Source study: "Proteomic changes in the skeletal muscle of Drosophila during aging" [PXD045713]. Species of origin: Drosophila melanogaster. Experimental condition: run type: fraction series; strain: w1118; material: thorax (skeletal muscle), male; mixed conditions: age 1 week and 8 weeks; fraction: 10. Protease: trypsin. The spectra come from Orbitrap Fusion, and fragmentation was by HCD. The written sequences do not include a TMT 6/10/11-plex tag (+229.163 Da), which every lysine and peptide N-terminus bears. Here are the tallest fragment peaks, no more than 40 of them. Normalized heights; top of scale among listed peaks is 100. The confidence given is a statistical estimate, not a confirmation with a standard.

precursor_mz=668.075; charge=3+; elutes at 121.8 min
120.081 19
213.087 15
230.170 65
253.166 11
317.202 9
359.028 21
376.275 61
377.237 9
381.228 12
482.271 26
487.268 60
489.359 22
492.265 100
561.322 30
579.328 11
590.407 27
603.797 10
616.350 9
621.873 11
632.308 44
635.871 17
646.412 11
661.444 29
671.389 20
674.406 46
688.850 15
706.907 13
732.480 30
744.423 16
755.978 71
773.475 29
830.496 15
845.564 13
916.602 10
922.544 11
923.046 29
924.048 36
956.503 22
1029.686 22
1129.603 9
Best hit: FDIRPDLALAATLK
Certainty: high
Next best: none in contention
Modifications: only the fixed ones
Monoisotopic mass: 2001.2028 Da
Backbone bonds with an ion: 11 of 13
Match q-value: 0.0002
What each peak is: 120.081 = Imm-F; 213.087 = int. PD; 230.170 = intact tag; 376.275 = y1+; 377.237 = b1+; 381.228 = b4++; 482.271 = int. DIRP; 487.268 = b6++; 489.359 = y2+; 492.265 = b2+; 579.328 = b8++; 590.407 = y3+; 635.871 = b9++; 661.444 = y4+; 671.389 = b10++; 706.907 = b11++; 732.480 = y5+; 744.423 = b4-NH3+; 755.978 = y12++; 845.564 = y6+; 916.602 = y7+; 956.503 = b6-NH3+; 1029.686 = y8+